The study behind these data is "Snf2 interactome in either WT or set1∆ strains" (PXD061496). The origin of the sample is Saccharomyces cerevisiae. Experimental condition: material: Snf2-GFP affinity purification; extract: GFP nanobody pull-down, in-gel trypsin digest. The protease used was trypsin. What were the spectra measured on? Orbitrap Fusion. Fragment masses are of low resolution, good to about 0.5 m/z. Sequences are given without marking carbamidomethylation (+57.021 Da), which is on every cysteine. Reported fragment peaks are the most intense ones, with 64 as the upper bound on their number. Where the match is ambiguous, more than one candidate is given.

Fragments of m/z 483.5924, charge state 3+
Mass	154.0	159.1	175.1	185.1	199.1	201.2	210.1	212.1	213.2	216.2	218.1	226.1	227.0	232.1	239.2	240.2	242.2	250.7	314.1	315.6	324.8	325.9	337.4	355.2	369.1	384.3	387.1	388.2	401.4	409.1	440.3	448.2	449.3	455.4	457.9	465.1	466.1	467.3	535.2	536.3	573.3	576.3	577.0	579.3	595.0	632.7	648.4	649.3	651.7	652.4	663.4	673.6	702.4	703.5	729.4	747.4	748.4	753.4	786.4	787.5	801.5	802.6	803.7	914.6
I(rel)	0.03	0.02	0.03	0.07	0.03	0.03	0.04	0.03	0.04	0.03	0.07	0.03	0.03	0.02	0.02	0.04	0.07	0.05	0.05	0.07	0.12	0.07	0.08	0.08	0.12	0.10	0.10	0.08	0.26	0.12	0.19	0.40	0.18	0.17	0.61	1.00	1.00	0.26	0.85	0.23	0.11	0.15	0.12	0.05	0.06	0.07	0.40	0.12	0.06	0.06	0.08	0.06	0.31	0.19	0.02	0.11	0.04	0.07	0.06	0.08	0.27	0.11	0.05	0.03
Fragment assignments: 218.1 -> y2, 448.2 -> y4, 535.2 -> y5, 648.4 -> y6, 324.8 -> y6(2+), 747.4 -> y7, 216.2 -> b2, 573.3 -> b5, 702.4 -> b6, 801.5 -> b7, 401.4 -> b7(2+), 914.6 -> b8, 457.9 -> b8(2+), 201.2 -> y2-17, 729.4 -> y7-18, 199.1 -> b2-17, 536.3 -> y5 isotope, 649.3 -> y6 isotope, 748.4 -> y7 isotope, 802.6 -> b7 isotope
Leading candidate: KSPIFEVLSDDAK
P(correct): 0.99
Formula: C65H105N15O22; Matched intensity: 44%; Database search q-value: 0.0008; Source protein: Actin-like protein ARP9 (ARP9, Q05123); Observed mass: 1447.755 Da; Order taken from the database: K1-S2, P3-F5, A12-K13